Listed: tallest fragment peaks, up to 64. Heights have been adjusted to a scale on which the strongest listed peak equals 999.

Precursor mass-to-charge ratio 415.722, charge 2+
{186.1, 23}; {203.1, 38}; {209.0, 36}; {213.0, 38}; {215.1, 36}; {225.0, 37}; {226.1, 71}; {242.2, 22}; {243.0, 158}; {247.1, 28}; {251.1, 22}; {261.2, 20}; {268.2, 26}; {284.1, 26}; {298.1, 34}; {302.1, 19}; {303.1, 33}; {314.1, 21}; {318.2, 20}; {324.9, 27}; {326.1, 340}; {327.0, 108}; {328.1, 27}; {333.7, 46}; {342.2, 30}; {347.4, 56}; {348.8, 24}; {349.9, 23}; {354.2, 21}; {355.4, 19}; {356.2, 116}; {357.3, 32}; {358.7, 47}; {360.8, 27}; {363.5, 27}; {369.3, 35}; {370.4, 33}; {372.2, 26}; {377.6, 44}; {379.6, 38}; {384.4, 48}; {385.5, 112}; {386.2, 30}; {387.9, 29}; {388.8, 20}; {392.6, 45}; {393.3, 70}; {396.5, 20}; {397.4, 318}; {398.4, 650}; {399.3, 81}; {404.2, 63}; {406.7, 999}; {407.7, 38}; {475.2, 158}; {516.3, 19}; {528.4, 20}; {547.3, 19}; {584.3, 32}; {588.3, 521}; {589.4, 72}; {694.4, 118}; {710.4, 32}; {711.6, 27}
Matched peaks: y4 = 404.2 | y5 +A = 475.2 | y6 +L = 588.3 | b2 +NQ = 243.0 | b3 +L = 356.2 | y4-H2O = 386.2 | b2-H2O = 225.0 | b2-NH3 = 226.1 | a2 = 215.1 | precursor-H2O++ = 406.7 | b3 iso1 = 357.3 | y6 iso1 = 589.4
Call: NQLADAAK
Est. probability: 95%
Elemental formula: C34H59N11O13; Theoretical neutral mass: 829.4294 Da; Explained intensity: 42%; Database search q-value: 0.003; Order taken from the database: N1-Q2, D5-K8

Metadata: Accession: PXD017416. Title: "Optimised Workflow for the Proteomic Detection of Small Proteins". Experimental condition: organism: Bacillus subtilis; strain: 168 trp+; material: cells; extract: Arg-C digest; method: LTQ Orbitrap Elite, CID. Precursors were fragmented using CID. Expect fragment mass errors of up to 0.5 m/z.